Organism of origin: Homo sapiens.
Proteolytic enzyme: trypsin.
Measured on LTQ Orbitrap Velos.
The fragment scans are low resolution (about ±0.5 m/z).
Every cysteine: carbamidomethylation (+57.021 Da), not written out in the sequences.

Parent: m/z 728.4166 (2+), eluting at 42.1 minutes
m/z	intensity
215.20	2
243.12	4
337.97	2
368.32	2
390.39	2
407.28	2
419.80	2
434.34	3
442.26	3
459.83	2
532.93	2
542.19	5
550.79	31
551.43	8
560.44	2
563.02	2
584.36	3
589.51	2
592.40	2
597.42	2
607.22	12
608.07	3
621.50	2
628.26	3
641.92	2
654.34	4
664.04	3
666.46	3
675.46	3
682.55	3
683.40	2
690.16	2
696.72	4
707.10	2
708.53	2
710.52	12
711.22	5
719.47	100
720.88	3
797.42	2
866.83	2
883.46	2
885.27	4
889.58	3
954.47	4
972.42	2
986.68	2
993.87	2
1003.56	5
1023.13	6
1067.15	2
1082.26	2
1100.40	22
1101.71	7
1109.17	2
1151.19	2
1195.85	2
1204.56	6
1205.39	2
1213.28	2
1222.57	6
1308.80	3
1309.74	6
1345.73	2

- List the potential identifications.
  ELLPNGLRESISK (confidence 99%)

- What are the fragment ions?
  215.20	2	a2
243.12	4	b2
337.97	2	unassigned
368.32	2	unassigned
390.39	2	unassigned
407.28	2	unassigned
419.80	2	unassigned
434.34	3	y4
442.26	3	unassigned
459.83	2	unassigned
532.93	2	unassigned
542.19	5	unassigned
550.79	31	y10(2+)
551.43	8	unassigned
560.44	2	unassigned
563.02	2	unassigned
584.36	3	unassigned
589.51	2	unassigned
592.40	2	unassigned
597.42	2	unassigned
607.22	12	b6-NH3 or y11(2+)
608.07	3	unassigned
621.50	2	unassigned
628.26	3	unassigned
641.92	2	unassigned
654.34	4	unassigned
664.04	3	y12(2+)
666.46	3	unassigned
675.46	3	unassigned
682.55	3	unassigned
683.40	2	unassigned
690.16	2	unassigned
696.72	4	unassigned
707.10	2	unassigned
708.53	2	unassigned
710.52	12	unassigned
711.22	5	unassigned
719.47	100	unassigned
720.88	3	unassigned
797.42	2	unassigned
866.83	2	unassigned
883.46	2	unassigned
885.27	4	unassigned
889.58	3	y8
954.47	4	unassigned
972.42	2	unassigned
986.68	2	y9-NH3
993.87	2	unassigned
1003.56	5	y9
1023.13	6	unassigned
1067.15	2	unassigned
1082.26	2	unassigned
1100.40	22	y10
1101.71	7	unassigned
1109.17	2	unassigned
1151.19	2	unassigned
1195.85	2	unassigned
1204.56	6	b11-H2O
1205.39	2	b11-H2O M+1
1213.28	2	unassigned
1222.57	6	b11
1308.80	3	y12-H2O
1309.74	6	unassigned
1345.73	2	unassigned